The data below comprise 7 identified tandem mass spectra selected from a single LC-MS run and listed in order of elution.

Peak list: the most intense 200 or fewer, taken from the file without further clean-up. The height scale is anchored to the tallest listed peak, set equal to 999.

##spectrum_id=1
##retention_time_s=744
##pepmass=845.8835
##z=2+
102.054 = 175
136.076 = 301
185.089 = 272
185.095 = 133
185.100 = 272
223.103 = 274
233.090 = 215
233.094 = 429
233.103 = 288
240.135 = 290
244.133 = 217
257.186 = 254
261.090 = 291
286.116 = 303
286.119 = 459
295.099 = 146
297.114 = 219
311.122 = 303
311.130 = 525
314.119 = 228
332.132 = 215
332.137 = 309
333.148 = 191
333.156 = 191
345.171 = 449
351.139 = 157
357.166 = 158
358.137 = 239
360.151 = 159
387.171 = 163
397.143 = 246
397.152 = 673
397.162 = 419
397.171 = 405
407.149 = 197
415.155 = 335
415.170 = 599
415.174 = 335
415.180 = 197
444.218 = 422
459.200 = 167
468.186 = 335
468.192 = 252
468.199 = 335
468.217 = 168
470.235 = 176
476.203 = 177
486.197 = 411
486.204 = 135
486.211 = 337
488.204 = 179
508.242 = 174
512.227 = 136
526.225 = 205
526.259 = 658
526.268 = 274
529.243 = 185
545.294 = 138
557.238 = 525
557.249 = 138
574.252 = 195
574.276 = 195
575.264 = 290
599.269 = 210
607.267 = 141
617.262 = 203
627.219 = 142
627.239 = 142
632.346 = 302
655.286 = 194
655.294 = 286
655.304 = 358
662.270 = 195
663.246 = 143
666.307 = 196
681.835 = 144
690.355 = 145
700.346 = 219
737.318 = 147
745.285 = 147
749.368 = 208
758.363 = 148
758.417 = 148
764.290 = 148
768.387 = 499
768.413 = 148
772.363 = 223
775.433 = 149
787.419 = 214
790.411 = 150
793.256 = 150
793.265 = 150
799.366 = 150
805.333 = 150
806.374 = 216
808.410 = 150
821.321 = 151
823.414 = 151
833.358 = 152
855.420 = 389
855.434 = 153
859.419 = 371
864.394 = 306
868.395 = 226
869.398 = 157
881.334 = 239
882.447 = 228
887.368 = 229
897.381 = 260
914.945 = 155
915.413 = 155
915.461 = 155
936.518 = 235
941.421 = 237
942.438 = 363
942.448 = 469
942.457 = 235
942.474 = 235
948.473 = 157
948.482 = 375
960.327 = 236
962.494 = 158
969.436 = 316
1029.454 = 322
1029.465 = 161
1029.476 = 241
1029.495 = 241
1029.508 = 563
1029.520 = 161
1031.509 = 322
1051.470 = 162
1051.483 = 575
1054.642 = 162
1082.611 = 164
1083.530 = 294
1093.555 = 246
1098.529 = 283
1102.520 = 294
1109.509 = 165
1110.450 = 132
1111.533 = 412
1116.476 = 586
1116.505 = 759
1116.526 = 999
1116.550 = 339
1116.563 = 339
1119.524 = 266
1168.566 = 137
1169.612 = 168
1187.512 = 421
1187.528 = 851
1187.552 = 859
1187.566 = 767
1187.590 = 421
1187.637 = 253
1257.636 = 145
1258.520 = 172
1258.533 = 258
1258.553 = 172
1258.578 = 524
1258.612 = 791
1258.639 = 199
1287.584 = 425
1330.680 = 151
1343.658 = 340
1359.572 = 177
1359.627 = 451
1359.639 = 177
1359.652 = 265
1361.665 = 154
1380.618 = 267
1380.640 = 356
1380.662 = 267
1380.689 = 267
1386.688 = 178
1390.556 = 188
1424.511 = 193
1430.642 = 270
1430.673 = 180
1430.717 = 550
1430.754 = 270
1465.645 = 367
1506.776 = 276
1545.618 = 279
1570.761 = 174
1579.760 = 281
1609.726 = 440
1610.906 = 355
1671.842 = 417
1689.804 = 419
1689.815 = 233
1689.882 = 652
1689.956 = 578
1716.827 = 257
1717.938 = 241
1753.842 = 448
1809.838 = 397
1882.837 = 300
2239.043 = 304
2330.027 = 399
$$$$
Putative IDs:
  EMATAASSSSLEKSYE | 99%
Modified residues: none
Theoretical neutral mass: 1689.7403 Da
Neutral mass: 1689.752 Da
Explained peaks: 1187.55: y11, 1116.51: y10, 526.26: y4, 415.17: b4-H2O, 557.24: b6-H2O, 1258.58: y12, 768.39: y6, 1359.63: y13, 233.09: a2, 486.20: b5-H2O, 855.42: y7, 942.44: y8, 1380.64: b14, 332.14: b3, 311.12: y2, 136.08: imm Y, 261.09: b2, 575.26: b6, 655.29: y5, 1098.53: y10-H2O, 1430.64: y14, 1029.48: y9, 314.12: b3-H2O, 772.36: b15^2, 244.13: internal ATA, 662.27: b7, 102.05: a1, 508.24: y4-H2O, 681.84: b14-H2O^2

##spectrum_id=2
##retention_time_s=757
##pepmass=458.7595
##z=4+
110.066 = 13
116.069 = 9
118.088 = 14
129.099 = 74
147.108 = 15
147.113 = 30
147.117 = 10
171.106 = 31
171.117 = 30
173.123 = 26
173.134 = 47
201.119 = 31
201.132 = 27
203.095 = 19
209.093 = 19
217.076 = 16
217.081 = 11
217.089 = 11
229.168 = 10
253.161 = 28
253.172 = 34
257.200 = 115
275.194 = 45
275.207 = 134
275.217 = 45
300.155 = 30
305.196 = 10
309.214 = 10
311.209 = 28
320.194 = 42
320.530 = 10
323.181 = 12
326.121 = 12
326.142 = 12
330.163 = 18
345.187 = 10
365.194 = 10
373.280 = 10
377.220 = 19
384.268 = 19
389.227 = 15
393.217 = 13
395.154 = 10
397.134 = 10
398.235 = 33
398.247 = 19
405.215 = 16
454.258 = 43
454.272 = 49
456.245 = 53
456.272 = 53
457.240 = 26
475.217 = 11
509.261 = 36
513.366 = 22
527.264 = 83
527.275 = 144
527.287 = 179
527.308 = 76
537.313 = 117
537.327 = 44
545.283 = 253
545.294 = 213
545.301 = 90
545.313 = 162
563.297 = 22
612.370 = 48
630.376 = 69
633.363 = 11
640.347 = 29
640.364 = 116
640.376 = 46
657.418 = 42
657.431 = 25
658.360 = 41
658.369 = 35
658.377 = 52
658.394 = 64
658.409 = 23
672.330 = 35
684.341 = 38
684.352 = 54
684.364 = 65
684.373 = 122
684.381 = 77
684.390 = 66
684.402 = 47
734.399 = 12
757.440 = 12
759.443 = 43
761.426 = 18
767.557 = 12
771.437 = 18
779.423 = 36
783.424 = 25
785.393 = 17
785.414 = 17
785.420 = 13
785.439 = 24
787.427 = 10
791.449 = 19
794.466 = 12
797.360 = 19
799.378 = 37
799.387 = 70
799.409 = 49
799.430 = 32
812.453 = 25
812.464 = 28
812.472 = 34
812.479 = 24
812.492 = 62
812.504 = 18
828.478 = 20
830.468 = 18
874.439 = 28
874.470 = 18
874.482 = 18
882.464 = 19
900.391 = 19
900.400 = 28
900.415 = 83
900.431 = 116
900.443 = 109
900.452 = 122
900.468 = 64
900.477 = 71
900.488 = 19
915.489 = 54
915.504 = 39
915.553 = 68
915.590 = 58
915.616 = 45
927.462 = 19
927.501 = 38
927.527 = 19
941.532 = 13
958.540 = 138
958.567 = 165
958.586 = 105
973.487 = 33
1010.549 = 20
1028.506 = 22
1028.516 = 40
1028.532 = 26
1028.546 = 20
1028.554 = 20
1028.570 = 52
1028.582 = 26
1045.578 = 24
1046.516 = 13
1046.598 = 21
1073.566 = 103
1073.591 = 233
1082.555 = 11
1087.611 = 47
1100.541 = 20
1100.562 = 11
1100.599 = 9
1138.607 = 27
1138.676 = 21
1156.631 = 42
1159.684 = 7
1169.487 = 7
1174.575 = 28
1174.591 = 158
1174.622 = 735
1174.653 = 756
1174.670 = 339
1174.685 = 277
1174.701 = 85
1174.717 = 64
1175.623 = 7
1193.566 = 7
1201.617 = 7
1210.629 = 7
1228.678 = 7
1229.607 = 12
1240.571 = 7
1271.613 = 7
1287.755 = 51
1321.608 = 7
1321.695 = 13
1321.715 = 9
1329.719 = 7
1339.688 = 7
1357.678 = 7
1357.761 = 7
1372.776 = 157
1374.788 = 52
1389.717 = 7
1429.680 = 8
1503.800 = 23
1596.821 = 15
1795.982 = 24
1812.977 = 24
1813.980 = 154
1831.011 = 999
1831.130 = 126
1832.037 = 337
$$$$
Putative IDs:
  KTVESITDIRADIDKK | 90%
Modified residues: none
Theoretical neutral mass: 1831.0051 Da
Neutral mass: 1831.009 Da
Explained peaks: 1174.65: y10, 1832.04: precursor, 1073.59: y9, 545.29: b5, 527.29: b5-H2O, 958.57: y8, 275.21: y2, 537.31: y9^2, 640.36: b6-H2O, 257.20: y2-H2O, 129.10: y1-H2O, 630.38: a6, 658.38: b6, 1374.79: y12, 1287.76: y11, 454.26: precursor-H2O^4, 759.44: b7, 320.19: y8^3, 1156.63: y10-H2O, 779.42: b14^2, 147.11: y1, 300.16: internal ADI, 874.44: b8, 311.21: b3-H2O, 1503.80: y13, 563.30: b10-H2O^2, 828.48: y7-NH3, 330.16: internal TVE, 941.53: y8-NH3, 345.19: y6^2, 320.53: y8^3 isotope, 1357.76: y12-NH3, 1329.72: b12

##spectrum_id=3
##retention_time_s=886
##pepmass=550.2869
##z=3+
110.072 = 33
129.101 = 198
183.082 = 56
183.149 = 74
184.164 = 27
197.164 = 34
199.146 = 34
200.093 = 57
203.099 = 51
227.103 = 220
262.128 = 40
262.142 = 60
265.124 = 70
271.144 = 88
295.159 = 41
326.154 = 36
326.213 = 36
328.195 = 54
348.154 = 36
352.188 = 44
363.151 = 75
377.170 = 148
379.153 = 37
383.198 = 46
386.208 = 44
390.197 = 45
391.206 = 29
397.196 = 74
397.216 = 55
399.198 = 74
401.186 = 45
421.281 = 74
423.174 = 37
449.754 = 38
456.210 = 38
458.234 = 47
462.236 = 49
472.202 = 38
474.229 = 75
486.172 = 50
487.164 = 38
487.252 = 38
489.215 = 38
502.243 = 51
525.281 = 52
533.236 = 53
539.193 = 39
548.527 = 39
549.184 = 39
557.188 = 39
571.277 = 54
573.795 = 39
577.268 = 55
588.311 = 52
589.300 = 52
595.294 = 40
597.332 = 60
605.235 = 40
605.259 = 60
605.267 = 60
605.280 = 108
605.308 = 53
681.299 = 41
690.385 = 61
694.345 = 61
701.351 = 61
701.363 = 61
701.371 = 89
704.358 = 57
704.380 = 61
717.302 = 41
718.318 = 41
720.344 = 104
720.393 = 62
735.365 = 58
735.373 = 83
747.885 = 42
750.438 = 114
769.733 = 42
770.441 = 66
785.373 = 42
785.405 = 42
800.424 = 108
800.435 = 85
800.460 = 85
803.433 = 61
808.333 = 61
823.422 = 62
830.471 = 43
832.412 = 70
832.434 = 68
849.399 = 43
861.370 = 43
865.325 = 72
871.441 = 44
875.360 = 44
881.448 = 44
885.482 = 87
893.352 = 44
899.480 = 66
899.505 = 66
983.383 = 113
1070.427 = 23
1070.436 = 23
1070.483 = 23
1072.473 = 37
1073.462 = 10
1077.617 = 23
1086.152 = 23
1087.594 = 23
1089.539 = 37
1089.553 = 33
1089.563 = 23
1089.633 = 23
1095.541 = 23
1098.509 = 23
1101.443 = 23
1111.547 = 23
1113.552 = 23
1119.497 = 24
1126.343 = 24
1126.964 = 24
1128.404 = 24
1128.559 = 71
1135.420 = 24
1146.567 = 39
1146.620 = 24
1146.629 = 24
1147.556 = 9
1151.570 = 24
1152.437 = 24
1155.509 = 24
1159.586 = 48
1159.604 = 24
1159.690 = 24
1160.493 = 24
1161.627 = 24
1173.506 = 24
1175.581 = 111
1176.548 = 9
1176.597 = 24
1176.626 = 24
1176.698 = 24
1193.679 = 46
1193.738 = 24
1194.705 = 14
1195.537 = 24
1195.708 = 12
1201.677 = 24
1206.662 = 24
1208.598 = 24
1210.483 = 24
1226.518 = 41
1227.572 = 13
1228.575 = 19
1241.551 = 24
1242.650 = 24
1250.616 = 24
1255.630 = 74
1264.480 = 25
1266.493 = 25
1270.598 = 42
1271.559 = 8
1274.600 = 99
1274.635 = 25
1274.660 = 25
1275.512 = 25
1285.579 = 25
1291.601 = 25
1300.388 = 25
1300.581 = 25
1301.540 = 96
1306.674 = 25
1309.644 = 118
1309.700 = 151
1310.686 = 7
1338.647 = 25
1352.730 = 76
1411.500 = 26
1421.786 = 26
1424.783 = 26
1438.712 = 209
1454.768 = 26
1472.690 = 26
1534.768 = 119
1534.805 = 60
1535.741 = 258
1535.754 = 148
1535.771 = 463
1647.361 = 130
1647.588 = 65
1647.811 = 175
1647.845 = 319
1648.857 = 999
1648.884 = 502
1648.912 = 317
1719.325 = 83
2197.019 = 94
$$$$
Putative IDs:
  LPEYGGTKVVLDDKD | 90%
Modified residues: none
Theoretical neutral mass: 1647.8356 Da
Neutral mass: 1647.839 Da
Explained peaks: 1648.86: precursor, 1438.71: y13, 377.17: y3, 1535.75: y14, 1309.64: y12, 605.28: y5, 183.15: a2, 1255.63: b12-NH3, 1128.56: y11-H2O, 803.43: y7, 694.35: b13^2, 262.14: y2, 704.36: y6, 785.41: y7-H2O, 718.32: b7, 573.80: y11^2, 1146.62: y11, 1089.56: y10

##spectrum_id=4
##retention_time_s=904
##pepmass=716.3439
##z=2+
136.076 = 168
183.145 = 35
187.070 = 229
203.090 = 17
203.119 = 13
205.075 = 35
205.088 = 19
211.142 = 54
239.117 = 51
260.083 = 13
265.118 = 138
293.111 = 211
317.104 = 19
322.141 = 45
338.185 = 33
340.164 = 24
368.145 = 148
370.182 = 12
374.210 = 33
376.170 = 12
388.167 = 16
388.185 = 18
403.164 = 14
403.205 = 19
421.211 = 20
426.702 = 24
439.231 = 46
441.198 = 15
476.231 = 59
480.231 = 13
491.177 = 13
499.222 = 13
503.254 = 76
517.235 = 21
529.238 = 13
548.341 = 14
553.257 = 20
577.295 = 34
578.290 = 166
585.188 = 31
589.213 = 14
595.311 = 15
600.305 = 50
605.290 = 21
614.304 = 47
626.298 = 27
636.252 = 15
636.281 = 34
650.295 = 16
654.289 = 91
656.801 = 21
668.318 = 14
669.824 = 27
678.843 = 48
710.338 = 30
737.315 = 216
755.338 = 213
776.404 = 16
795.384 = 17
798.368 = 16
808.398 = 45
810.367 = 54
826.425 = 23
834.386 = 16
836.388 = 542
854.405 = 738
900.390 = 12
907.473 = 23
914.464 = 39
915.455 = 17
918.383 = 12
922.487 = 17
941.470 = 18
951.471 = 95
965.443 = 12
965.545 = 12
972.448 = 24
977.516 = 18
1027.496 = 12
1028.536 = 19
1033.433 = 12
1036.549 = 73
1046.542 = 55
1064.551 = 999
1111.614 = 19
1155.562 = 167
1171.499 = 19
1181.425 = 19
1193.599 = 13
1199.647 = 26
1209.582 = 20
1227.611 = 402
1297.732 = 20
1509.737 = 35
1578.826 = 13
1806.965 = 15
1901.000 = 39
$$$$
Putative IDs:
  SGDGVTHTVPIYEG | 99%
Modified residues: none
Theoretical neutral mass: 1430.6678 Da
Neutral mass: 1430.673 Da
Explained peaks: 1064.55: b11, 854.41: b9, 836.39: b9-H2O, 1227.61: b12, 187.07: y2-H2O, 737.32: b8-H2O, 755.34: b8, 293.11: internal YE, 136.08: imm Y, 578.29: y5, 368.15: y3, 265.12: internal YE-CO, 951.47: b10, 654.29: b7, 503.25: internal PIYE, 1036.55: a11, 476.23: b10^2, 1046.54: b11-H2O, 211.14: internal PI, 239.12: internal TH, 678.84: b13^2, 614.30: b12^2, 439.23: internal VTHT, 636.28: b7-H2O, 374.21: internal PIY, 338.19: internal VTH, 626.30: a7, 669.82: b13-H2O^2, 340.16: internal THT, 517.24: b6, 605.29: b12-H2O^2, 1209.58: b12-H2O, 317.10: b4, 205.09: y2, 915.46: y8, 260.08: b3, 499.22: b6-H2O

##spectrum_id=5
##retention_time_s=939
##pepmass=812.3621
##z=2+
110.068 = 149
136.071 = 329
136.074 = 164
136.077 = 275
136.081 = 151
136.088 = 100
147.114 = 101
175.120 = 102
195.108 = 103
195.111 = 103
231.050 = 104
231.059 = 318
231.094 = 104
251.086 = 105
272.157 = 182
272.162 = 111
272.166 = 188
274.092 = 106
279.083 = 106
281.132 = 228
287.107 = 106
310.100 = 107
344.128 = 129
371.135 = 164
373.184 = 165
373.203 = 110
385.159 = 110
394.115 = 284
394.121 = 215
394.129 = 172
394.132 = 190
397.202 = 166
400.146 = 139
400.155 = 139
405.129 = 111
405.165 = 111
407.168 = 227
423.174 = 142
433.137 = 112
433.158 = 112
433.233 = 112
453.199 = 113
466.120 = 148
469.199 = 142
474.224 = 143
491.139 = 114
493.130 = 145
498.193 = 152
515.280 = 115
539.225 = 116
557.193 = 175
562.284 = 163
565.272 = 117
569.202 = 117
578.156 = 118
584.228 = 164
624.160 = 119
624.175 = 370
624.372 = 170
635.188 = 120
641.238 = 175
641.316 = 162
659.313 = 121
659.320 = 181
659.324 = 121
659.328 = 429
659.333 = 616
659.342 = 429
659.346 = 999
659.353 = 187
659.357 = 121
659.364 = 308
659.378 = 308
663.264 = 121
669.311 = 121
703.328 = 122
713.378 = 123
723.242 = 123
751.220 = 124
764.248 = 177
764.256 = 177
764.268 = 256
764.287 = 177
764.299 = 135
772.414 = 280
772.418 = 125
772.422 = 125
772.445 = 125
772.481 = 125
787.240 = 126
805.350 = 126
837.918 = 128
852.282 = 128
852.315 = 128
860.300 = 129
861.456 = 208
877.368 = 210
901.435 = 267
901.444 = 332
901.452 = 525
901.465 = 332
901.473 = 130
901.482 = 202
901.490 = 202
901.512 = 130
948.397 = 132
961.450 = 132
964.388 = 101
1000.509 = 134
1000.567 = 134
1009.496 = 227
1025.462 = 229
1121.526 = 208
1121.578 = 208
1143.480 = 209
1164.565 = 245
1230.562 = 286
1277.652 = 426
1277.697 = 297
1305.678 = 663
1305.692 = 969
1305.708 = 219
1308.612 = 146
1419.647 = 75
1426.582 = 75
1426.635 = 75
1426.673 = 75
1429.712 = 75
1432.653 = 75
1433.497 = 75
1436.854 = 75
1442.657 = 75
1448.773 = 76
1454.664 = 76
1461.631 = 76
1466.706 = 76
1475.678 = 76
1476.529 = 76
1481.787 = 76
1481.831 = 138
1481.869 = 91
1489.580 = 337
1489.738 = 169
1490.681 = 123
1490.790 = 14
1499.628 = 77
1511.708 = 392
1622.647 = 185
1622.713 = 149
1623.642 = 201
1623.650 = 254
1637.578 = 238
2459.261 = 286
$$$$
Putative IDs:
  DDYDDVEIPANTEK | 99%
Modified residues: none
Theoretical neutral mass: 1622.6948 Da
Neutral mass: 1622.710 Da
Explained peaks: 659.33: y6, 624.18: b5, 901.47: y8, 231.06: b2, 1230.56: y11, 136.08: imm Y, 394.12: b3, 562.28: y5, 641.32: y6-H2O, 474.22: y4-NH3, 1000.51: y9, 852.28: b7, 772.42: y7, 723.24: b6, 491.14: b4-H2O, 147.11: y1

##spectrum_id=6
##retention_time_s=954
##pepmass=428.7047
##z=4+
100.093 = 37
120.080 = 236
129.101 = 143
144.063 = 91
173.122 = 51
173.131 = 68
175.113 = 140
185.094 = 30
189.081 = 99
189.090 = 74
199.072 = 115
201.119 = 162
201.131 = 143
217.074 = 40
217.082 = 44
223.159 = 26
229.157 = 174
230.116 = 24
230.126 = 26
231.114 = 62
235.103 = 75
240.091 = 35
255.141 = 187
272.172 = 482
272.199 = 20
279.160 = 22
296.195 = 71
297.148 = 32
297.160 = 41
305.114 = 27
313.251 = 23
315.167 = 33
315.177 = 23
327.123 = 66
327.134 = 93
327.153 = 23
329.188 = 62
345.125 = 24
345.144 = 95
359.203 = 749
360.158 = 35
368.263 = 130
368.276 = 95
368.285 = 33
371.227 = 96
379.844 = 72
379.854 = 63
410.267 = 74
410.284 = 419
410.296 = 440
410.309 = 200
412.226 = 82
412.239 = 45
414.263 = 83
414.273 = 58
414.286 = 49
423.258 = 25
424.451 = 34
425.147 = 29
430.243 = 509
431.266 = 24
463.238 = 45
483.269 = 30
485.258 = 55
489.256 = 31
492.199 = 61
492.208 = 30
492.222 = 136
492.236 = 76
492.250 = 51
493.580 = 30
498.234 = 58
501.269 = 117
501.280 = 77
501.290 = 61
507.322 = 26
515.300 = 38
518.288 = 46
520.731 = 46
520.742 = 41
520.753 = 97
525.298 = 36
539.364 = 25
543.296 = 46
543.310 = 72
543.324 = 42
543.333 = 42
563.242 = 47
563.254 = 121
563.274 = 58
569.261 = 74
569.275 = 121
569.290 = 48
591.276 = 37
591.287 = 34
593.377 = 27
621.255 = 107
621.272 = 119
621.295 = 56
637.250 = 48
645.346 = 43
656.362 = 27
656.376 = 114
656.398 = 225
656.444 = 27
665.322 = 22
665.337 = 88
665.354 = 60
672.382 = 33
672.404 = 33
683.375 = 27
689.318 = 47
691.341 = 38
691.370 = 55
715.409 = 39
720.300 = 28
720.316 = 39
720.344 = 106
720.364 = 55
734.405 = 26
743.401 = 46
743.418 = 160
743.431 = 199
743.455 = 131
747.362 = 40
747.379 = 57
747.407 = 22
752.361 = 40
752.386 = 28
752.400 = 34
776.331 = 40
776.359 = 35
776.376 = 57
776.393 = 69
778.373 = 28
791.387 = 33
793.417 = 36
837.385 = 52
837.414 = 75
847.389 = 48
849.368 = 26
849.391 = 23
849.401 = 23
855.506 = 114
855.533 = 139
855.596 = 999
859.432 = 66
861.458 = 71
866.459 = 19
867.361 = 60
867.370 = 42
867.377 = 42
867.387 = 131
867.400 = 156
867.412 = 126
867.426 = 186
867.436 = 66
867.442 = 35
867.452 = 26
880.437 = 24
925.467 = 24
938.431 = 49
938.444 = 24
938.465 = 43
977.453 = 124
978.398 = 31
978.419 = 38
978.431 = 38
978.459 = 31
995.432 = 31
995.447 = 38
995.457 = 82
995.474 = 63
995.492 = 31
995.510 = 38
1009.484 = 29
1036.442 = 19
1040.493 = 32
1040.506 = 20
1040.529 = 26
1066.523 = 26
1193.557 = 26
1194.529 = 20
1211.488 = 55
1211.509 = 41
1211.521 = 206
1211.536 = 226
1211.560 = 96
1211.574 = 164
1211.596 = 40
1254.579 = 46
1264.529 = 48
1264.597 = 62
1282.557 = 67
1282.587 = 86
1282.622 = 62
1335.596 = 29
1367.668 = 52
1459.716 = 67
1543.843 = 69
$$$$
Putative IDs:
  DTQFVRFDSDAASPR | 99%
Modified residues: none
Theoretical neutral mass: 1710.7962 Da
Neutral mass: 1710.790 Da
Explained peaks: 359.20: y3, 272.17: y2, 120.08: imm F, 1211.54: b10, 255.14: y2-NH3, 199.07: b2-H2O, 345.14: b3, 327.13: b3-H2O, 412.23: y4-H2O, 501.28: y5, 189.09: a2, 1282.56: b11, 492.20: b4, 563.27: a5, 747.38: b6, 1367.67: y12, 1264.53: b11-H2O, 1254.58: a11, 217.08: b2, 591.28: b5, 424.45: precursor-NH3^4, 483.27: y5-H2O, 1009.48: b8, 1335.60: b12-H2O, 230.12: internal AAS, 1194.53: b10-NH3

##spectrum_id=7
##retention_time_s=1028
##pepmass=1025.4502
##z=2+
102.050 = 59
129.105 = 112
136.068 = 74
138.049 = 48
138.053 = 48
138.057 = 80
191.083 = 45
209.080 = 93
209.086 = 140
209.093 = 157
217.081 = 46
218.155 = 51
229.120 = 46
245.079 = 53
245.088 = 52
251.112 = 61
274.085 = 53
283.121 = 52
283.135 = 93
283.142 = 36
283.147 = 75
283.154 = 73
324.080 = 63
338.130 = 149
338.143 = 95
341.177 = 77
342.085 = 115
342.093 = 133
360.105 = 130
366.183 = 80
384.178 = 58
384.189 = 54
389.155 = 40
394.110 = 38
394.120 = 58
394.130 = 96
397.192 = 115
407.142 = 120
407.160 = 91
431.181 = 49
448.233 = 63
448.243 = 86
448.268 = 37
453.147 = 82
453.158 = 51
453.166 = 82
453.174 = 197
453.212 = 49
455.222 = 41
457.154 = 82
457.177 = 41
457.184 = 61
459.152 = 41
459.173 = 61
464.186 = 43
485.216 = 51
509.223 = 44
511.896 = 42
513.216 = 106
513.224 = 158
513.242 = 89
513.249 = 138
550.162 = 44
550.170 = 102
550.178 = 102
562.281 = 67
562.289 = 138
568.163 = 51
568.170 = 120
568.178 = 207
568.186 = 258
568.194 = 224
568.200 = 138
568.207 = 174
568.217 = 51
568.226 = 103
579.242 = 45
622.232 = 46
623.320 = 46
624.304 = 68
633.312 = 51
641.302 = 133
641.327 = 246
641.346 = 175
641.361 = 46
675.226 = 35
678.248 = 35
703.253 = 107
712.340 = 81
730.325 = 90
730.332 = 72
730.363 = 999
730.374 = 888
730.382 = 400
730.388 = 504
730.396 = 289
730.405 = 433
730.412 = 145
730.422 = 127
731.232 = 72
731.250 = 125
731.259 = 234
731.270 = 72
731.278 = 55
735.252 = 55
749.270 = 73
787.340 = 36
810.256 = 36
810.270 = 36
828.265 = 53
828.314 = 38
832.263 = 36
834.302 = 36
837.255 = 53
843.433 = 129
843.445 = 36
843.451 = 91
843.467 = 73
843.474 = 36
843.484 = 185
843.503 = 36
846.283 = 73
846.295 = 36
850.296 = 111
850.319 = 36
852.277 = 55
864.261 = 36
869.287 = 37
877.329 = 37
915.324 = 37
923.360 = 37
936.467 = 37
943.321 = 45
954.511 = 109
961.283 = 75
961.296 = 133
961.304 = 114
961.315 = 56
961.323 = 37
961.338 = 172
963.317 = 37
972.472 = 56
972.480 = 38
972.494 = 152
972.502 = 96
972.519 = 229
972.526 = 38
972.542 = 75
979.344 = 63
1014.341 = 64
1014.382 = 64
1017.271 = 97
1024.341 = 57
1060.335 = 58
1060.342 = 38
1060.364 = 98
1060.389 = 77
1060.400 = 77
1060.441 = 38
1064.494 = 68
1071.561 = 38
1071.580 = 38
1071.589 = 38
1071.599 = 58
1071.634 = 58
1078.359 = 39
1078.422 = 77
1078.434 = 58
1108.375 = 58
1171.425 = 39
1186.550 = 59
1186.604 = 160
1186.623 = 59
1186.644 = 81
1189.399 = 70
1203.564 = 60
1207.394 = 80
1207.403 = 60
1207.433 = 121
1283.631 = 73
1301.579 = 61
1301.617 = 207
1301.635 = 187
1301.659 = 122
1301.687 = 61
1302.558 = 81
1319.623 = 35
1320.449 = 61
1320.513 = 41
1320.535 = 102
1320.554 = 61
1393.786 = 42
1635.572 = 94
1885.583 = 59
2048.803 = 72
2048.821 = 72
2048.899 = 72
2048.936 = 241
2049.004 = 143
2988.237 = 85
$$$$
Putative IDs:
  EPEDDYDDVEIPANTEKA | 90%
Modified residues: none
Theoretical neutral mass: 2048.8698 Da
Neutral mass: 2048.886 Da
Explained peaks: 730.37: y7, 568.19: b5-H2O, 641.33: internal PANTEK, 1301.62: y12, 1186.60: y11, 209.09: b2-H2O, 338.13: b3-H2O, 342.09: internal EDD-H2O, 360.11: internal EDD, 731.25: b6-H2O, 1207.43: b10, 961.30: b8-H2O, 954.51: y9-H2O, 1320.54: b11, 1060.36: b9-H2O, 394.13: internal DDY, 972.50: y9, 843.45: y8, 448.24: y4, 457.15: internal PEDD, 453.17: b4-H2O, 1078.42: b9, 1283.63: y12-H2O, 846.28: b7-H2O, 749.27: b6, 1189.40: b10-H2O, 562.28: y5, 979.34: b8, 459.17: internal DDVE, 735.25: internal PEDDYD, 384.19: internal PANT, 633.31: y6, 218.16: y2, 1071.58: y10, 283.14: internal PAN

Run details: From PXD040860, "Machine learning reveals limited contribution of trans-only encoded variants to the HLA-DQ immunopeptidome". This one is from Homo sapiens. Sample details: run type: fraction series; strain: IHW09031; material: HLA-homozygous B lymphoblastoid cells; medium: RPMI with 15% fetal bovine serum and sodium pyruvate; extract: HLA-DQ-bound peptides (SPVL3 antibody affinity eluate); fraction: RP-HPLC fraction 19. No protease was added before measurement. Data were collected on TripleTOF 5600.